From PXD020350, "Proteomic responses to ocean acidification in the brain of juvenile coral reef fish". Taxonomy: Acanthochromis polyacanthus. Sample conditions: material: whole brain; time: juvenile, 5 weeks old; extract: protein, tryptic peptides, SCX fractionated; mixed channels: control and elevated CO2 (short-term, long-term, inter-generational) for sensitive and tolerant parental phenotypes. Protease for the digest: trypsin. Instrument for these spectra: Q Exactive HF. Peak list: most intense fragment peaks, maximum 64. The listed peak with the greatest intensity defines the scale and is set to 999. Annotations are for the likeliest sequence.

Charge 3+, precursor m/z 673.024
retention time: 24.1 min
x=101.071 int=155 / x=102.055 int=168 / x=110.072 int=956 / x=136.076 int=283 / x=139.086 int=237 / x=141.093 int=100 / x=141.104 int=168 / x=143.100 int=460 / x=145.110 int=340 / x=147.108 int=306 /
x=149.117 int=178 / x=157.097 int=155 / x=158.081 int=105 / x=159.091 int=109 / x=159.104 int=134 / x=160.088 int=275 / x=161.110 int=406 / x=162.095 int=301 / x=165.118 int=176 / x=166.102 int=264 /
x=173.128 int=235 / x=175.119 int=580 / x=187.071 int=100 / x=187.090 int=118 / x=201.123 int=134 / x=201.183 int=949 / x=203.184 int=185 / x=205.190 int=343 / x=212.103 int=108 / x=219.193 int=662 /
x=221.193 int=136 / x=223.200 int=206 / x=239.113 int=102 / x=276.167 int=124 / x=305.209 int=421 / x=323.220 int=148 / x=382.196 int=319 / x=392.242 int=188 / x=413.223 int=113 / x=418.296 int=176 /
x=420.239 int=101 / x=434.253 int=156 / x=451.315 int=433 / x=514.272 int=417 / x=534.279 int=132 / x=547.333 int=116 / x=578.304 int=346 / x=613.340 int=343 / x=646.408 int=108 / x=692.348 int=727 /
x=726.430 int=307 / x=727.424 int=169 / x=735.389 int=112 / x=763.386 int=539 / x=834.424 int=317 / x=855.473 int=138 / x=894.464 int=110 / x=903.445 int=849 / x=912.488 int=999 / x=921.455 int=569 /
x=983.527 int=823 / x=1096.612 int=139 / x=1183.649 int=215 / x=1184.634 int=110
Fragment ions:
- y1 +R, 175.119
- y2 +T, 276.167
- y3 +H, 413.223
- y4 +T, 514.272
- y5 +V, 613.340
- y6 +L, 726.430
- y7 +E, 855.473
- y8 +G, 912.488
- y9 +A, 983.527
- y10 +I, 1096.612
- y11 +S, 1183.649
- b1 +[+304.2054]-S, 392.242
- b3 +GE, 578.304
- b4 +N, 692.348
- b5 +A, 763.386
- b6 +A, 834.424
- b7 +S, 921.455
- b7-H2O, 903.445
- a5, 735.389
- SI-CO internal, 173.128
- GE internal, 187.071
- SI internal, 201.123
- TH internal, 239.113
- Imm-E, 102.055
- Imm-H, 110.072
- whole tag, 305.209
Proposed sequence: [+304.2054]-SGENAASIAGELVTHTR
Conf.: secure, 99%
Formula: C77[13C]7H141N26[15N]O30; Calculated monoisotopic mass: 2016.0543 Da; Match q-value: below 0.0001